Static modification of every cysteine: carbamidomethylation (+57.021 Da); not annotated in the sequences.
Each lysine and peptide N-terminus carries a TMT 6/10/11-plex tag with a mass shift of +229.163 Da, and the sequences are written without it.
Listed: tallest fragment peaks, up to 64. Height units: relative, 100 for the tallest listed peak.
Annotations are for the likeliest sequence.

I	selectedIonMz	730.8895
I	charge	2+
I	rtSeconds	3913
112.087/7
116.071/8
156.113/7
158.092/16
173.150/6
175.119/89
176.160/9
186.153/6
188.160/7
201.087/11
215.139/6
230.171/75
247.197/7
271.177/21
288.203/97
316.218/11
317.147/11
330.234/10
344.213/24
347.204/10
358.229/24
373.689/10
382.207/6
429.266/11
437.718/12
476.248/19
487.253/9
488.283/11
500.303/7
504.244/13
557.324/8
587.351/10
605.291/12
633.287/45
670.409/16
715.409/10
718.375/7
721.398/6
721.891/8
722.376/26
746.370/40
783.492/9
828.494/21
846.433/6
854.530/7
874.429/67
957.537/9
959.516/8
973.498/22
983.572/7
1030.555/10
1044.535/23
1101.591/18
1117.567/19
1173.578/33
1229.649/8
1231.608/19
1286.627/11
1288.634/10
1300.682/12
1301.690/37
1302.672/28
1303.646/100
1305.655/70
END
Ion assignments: y1 +R at 175.119 | y2 +I at 288.203 | y4 +AE at 488.283 | y5 +V at 587.351 | y6 +Q at 715.409 | y7 +L at 828.494 | y8 +E at 957.537 | y9 +C at 1117.567 | b1 +N at 344.213 | b2 +C at 504.244 | b3 +E at 633.287 | b4 +L at 746.370 | b5 +Q at 874.429 | b6 +V at 973.498 | b7 +A at 1044.535 | b8 +E at 1173.578 | y1-NH3 at 158.092 | y2-NH3 at 271.177 | a1 at 316.218 | a2 at 476.248 | a3 at 605.291 | a4 at 718.375 | a5 at 846.433 | p-H2O++ at 721.891 | p-NH3++ at 722.376 | int. AE at 201.087 | immonium R-NH3 at 112.087 | whole tag at 230.171
Top hit: NCELQVAEIR (very high)
Monoisotopic mass: 1459.7656 Da
Precursor mass error: -0.8 ppm
Share of listed intensity explained: 58%
Stretches of unproven order: none
Another precursor seems to contribute: QAAGIIAEEATR, charge 2, m/z 729.91; its peaks: y3 at 347.204 | b2 at 429.266 | b3 at 500.303 | b4 at 557.324 | b5 at 670.409 | b6 at 783.492 | b7 at 854.530 | y9 at 959.516 | b8 at 983.572 | y10 at 1030.555 | y11 at 1101.591

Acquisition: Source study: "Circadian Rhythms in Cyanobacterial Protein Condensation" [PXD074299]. Species of origin: Synechococcus elongatus PCC 7942 = FACHB-805. Pellet and supernatant proteins chloroform-methanol extracted, trypsin digested, TMT labelled and fractionated; nano C18 Reprosil column, 180 min ACN gradient, Orbitrap Fusion Lumos DDA top20 HCD. Experimental condition: strain: PCC 7942; time: dawn; extract: soluble supernatant fraction. Enzymatic digestion was performed using trypsin. Which instrument and fragmentation? Orbitrap Fusion Lumos and HCD.